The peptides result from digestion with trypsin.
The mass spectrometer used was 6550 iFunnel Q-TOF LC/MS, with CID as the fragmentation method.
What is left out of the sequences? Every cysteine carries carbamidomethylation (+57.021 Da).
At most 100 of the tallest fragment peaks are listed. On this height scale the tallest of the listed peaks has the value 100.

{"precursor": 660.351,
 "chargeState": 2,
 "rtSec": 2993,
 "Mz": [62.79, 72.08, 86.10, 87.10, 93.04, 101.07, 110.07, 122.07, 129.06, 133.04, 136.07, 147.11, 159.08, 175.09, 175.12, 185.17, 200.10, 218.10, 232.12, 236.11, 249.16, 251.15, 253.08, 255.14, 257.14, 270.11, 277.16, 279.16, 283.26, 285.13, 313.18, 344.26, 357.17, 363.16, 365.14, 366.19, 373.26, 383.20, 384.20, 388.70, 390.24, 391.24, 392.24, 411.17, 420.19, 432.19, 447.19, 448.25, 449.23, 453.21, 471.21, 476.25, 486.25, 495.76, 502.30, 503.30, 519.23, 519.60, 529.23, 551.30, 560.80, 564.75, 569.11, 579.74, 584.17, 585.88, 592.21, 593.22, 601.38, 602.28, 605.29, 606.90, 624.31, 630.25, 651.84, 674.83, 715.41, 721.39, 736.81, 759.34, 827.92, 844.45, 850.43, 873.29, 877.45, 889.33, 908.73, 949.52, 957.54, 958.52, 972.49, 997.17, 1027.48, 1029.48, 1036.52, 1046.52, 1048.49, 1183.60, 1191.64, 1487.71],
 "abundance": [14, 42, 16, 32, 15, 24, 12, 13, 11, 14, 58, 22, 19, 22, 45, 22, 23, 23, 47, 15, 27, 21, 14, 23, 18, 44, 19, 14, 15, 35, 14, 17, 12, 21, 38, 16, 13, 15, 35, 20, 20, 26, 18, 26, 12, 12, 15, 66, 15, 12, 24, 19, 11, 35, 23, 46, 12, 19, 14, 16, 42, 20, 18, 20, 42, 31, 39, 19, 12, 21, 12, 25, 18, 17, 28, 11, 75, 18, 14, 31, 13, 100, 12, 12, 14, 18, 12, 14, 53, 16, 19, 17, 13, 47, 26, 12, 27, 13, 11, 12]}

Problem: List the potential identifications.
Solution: AGAYLENVEVVR
Match probability: 99%

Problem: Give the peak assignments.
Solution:
m/z 844.45: y7+
m/z 715.41: y6+
m/z 448.25: a5+
m/z 957.54: y8+
m/z 1029.48: b10-NH3+
m/z 175.12: y1+
m/z 72.08: imm V
m/z 560.80: y9++
m/z 651.84: p-NH3++
m/z 200.10: b3+
m/z 502.30: y4+
m/z 363.16: b4+
m/z 476.25: b5+
m/z 86.10: imm L/I
m/z 373.26: y3+
m/z 601.38: y5+
m/z 605.29: b6+
m/z 1046.52: b10+
m/z 1191.64: y10+

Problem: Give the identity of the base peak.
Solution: m/z 844.45: y7+, the last 7 residues (ENVEVVR), charge 1+.

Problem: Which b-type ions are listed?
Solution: b3, b4, b5, b6 and b10.

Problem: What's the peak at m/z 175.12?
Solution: The ion observed at m/z 175.12 is y1+. It represents the last residue (R), charge 1+.